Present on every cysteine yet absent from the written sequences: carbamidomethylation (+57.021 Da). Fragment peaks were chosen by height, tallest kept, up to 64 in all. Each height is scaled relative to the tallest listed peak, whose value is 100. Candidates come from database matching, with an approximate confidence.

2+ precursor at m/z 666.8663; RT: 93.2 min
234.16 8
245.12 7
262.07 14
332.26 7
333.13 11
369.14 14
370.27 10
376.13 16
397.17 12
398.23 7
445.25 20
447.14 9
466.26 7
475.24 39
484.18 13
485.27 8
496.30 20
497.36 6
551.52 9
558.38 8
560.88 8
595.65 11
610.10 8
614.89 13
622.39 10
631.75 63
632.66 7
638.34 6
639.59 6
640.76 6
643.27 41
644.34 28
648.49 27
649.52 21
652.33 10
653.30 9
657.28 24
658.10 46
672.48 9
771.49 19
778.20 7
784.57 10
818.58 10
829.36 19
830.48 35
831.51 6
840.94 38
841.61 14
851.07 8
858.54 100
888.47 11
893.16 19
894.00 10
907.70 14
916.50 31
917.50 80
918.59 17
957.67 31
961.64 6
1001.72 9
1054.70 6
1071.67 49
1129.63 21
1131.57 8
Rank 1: NFNVSVNILQGK, probability 0.99
Molecular formula: C59H97N17O18
Calculated mass: 1331.7197 Da
Bond coverage: 10 of 11
Protein match: Methionine import ATP-binding protein MetN (metN, O32169)
Residues: 287-298
Species: Bacillus subtilis
Observed mass: 1331.718 Da
Residues the ladder does not order: G11-K12
Matched peaks:
234.16 8 a2
245.12 7 b2-NH3
262.07 14 b2
332.26 7 y3
333.13 11 unassigned
369.14 14 unassigned
370.27 10 unassigned
376.13 16 b3
397.17 12 unassigned
398.23 7 unassigned
445.25 20 y4
447.14 9 unassigned
466.26 7 unassigned
475.24 39 b4
484.18 13 unassigned
485.27 8 unassigned
496.30 20 unassigned
497.36 6 unassigned
551.52 9 unassigned
558.38 8 y5
560.88 8 unassigned
595.65 11 unassigned
610.10 8 y11^2
614.89 13 unassigned
622.39 10 unassigned
631.75 63 unassigned
632.66 7 unassigned
638.34 6 unassigned
639.59 6 unassigned
640.76 6 unassigned
643.27 41 b6-H2O
644.34 28 unassigned
648.49 27 unassigned
649.52 21 unassigned
652.33 10 unassigned
653.30 9 unassigned
657.28 24 unassigned
658.10 46 prec-H2O^2
672.48 9 y6
771.49 19 y7
778.20 7 unassigned
784.57 10 unassigned
818.58 10 unassigned
829.36 19 unassigned
830.48 35 unassigned
831.51 6 unassigned
840.94 38 unassigned
841.61 14 unassigned
851.07 8 unassigned
858.54 100 y8
888.47 11 b8
893.16 19 unassigned
894.00 10 unassigned
907.70 14 unassigned
916.50 31 unassigned
917.50 80 unassigned
918.59 17 unassigned
957.67 31 y9
961.64 6 unassigned
1001.72 9 unassigned
1054.70 6 y10-NH3
1071.67 49 y10
1129.63 21 b10
1131.57 8 unassigned

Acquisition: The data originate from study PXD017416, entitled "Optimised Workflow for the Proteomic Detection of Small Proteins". In terms of species, the sample is from Bacillus subtilis subsp. subtilis str. 168. Sample details: strain: 168 trp+; material: cells; extract: trypsin digest; method: LTQ Orbitrap Elite, CID. The protease here was trypsin. Ion dissociation was performed by CID. MS2 resolution: low (0.5 m/z tolerance).